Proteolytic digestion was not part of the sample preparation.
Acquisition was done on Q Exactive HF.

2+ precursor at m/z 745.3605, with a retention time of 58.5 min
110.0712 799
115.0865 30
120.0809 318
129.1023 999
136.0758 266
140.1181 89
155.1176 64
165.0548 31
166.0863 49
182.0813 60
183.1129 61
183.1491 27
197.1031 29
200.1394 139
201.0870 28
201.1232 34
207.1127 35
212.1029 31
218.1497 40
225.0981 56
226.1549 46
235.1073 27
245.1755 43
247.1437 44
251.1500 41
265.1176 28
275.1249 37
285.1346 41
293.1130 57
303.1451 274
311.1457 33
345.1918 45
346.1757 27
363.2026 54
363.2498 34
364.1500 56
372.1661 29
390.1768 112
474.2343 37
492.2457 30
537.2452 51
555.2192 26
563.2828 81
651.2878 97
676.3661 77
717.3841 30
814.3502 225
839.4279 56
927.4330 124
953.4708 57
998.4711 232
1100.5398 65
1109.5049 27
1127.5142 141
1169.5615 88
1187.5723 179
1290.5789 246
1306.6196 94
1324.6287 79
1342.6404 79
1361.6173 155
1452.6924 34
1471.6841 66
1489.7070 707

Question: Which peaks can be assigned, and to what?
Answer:
166.0863: y(1)
303.1451: y(2)
390.1768: y(3)
537.2452: y(4)
651.2878: y(5)
814.3502: y(6)
927.4330: y(7)
998.4711: y(8)
1127.5142: y(9)
1290.5789: y(10)
1361.6173: y(11)
200.1394: b(2)
363.2026: b(3)
492.2457: b(4)
563.2828: b(5)
676.3661: b(6)
839.4279: b(7)
953.4708: b(8)
1100.5398: b(9)
1187.5723: b(10)
1324.6287: b(11)
285.1346: y(2)-H2O
372.1661: y(3)-H2O
1109.5049: y(9)-H2O
183.1129: b(2)-NH3
345.1918: b(3)-H2O
346.1757: b(3)-NH3
474.2343: b(4)-H2O
1169.5615: b(10)-H2O
1306.6196: b(11)-H2O
1489.7070: parent
197.1031: internal-SH-CO
201.0870: internal-EA
207.1127: internal-AY-CO
225.0981: internal-SH
235.1073: internal-AY
265.1176: internal-YE-CO
293.1130: internal-YE
364.1500: internal-AYE
110.0712: Imm-H
120.0809: Imm-F
136.0758: Imm-Y

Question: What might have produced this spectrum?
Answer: {"KAYEALYNFSHF": 0.99}

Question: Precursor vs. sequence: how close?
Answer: The calculated m/z comes out at 745.3592, for an error of +1.8 ppm.

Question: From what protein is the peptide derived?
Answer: Activating signal cointegrator 1 complex subunit 3 (ASCC3, Q8N3C0, Homo sapiens), residues 1316 to 1327.

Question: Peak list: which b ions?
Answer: b2, b3, b4, b5, b6, b7, b8, b9, b10 and b11.

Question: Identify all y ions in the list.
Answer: y1, y2, y3, y4, y5, y6, y7, y8, y9, y10 and y11.